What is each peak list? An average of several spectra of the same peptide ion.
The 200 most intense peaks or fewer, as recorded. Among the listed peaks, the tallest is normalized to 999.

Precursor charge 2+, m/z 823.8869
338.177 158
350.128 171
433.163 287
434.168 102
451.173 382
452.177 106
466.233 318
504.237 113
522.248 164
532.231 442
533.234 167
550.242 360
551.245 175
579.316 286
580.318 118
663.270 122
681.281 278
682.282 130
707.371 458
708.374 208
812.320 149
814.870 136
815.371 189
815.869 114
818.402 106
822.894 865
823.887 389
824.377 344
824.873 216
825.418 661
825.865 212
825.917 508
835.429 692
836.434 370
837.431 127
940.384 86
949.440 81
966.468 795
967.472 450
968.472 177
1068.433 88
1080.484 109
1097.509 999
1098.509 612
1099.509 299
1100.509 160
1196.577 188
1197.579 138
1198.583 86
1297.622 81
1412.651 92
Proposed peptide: AYDTVMMQQLQYR
Match confidence: almost certain, 99%
Elemental formula: C71H111N19O22S2
Monoisotopic mass: 1645.7592 Da
Intensity explained: 76%
Explained peaks:
m/z 338.177: y2
m/z 350.128: b3
m/z 433.163: b4-H2O
m/z 434.168: b4-H2O 13C
m/z 451.173: b4
m/z 452.177: b4 13C
m/z 466.233: y3
m/z 522.248: a5
m/z 532.231: b5-H2O
m/z 533.234: b5-H2O 13C
m/z 550.242: b5
m/z 551.245: b5 13C
m/z 579.316: y4
m/z 580.318: y4 13C
m/z 663.270: b6-H2O
m/z 681.281: b6
m/z 682.282: b6 13C
m/z 707.371: y5
m/z 708.374: y5 13C
m/z 812.320: b7
m/z 814.870: prec-H2O^2+
m/z 815.371: prec-NH3^2+
m/z 815.869: prec-NH3^2+ 13C
m/z 818.402: y6-NH3
m/z 835.429: y6
m/z 836.434: y6 13C
m/z 837.431: y6 13C2
m/z 940.384: b8
m/z 949.440: y7-NH3
m/z 966.468: y7
m/z 967.472: y7 13C
m/z 968.472: y7 13C2
m/z 1068.433: b9
m/z 1080.484: y8-NH3
m/z 1097.509: y8
m/z 1098.509: y8 13C
m/z 1099.509: y8 13C2
m/z 1100.509: y8 13C3
m/z 1196.577: y9
m/z 1197.579: y9 13C
m/z 1198.583: y9 13C2
m/z 1297.622: y10
m/z 1412.651: y11

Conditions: In terms of species, the sample is from Zea mays. The data were collected using CID fragmentation.